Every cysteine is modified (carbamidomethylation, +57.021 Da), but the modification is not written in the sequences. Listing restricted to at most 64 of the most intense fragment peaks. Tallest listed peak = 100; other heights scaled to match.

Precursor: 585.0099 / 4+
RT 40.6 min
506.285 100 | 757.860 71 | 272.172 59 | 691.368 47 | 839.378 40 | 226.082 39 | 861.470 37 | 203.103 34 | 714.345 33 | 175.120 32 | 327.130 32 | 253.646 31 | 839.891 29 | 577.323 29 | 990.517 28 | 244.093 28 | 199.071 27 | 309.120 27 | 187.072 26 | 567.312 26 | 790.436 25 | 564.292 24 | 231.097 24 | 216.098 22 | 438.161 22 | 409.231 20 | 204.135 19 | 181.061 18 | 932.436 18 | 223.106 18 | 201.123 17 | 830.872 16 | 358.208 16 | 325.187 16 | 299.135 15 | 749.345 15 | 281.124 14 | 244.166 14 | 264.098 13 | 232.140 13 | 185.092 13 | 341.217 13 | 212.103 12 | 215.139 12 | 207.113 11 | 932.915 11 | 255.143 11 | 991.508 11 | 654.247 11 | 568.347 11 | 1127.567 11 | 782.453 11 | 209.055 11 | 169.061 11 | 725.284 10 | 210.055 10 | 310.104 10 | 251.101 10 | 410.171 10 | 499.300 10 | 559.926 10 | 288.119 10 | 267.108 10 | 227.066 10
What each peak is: {"169.061": "int. EG-H2O", "175.120": "y1", "187.072": "int. EG", "203.103": "int. TE-CO", "216.098": "a2", "223.106": "int. YS-CO", "226.082": "b2-H2O", "227.066": "b2-NH3", "231.097": "int. TE", "244.093": "b2", "251.101": "int. YS", "253.646": "y4++", "255.143": "y2-NH3", "267.108": "int. EH", "272.172": "y2", "288.119": "int. TEG", "327.130": "b3-H2O", "409.231": "y3", "506.285": "y4", "559.926": "y15+++", "564.292": "y10++", "577.323": "y5", "691.368": "y6", "714.345": "y13++", "749.345": "y14-NH3++", "757.860": "y14++", "790.436": "y7", "830.872": "y15-NH3++", "861.470": "y8", "932.436": "y17++", "990.517": "y9", "1127.567": "y10"}
Proposed peptides: {"ENTEGEYSGNEHEAVNAPHPR": "confident, 99%"}
Modifications: none; Cleavages seen: 15 of 20; From protein: Isocitrate dehydrogenase [NAD] subunit, mitochondrial (idhg-1, Q20049); Protein's organism: Caenorhabditis elegans; Residues whose order the peaks leave open: E1-N2, T3-E4, G5-E6, G9-E11

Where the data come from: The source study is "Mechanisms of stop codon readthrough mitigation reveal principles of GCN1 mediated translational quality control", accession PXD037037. Species in the dataset: Caenorhabditis elegans and Homo sapiens. The protease used was trypsin. For these measurements the instrument was Q Exactive HF and fragmentation was done by HCD.